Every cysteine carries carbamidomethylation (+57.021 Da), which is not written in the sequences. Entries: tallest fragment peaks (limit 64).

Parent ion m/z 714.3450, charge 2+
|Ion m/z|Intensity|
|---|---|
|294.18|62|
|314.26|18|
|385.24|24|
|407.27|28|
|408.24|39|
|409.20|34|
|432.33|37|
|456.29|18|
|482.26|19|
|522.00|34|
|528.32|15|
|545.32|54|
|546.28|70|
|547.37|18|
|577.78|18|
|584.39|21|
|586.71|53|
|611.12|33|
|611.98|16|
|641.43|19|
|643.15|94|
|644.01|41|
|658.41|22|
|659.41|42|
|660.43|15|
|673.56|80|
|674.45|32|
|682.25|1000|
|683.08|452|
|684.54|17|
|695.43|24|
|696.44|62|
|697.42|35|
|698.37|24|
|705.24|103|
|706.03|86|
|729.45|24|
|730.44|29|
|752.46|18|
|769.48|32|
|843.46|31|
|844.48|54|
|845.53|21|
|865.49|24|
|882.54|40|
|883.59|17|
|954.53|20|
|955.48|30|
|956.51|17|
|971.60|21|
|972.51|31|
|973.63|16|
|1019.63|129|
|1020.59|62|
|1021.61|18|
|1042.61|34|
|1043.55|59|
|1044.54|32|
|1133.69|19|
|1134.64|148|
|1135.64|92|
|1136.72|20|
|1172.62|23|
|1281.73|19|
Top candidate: AALEAQNALHN(deam)M(ox)K
Estimated confidence: 98%
Formula: C59H98N18O21S
Precursor error: -8.4 ppm
Share of listed intensity explained: 36%
From protein: CUGBP Elav-like family member 1 (CELF1, Q92879)
Neutral mass: 1426.675 Da
Interpreted peaks:
294.18 y2
385.24 b4
409.20 y3
456.29 b5
546.28 y4
547.37 y4 13C
584.39 b6
643.15 y11^2+
659.41 y5
660.43 y5 13C
698.37 b7
705.24 prec-H2O^2+
730.44 y6
769.48 b8
844.48 y7
845.53 y7 13C
865.49 b9-NH3
882.54 b9
883.59 b9 13C
955.48 y8-NH3
956.51 y8-NH3 13C
972.51 y8
973.63 y8 13C
1019.63 b10
1020.59 b10 13C
1043.55 y9
1044.54 y9 13C
1134.64 b11
1135.64 b11 13C
1172.62 y10

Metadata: The sample originates from Homo sapiens. Sample details: strain: MCF-10A; material: cells, GFP-CELF1 immunoprecipitate gel band; genotype: overexpression of GFP-tagged wild-type CELF1; extract: trypsin digest. Proteins were proteolysed with trypsin. MS2 spectra: CID, acquired on Orbitrap Fusion Lumos. The fragment scans are low resolution (about ±0.5 m/z).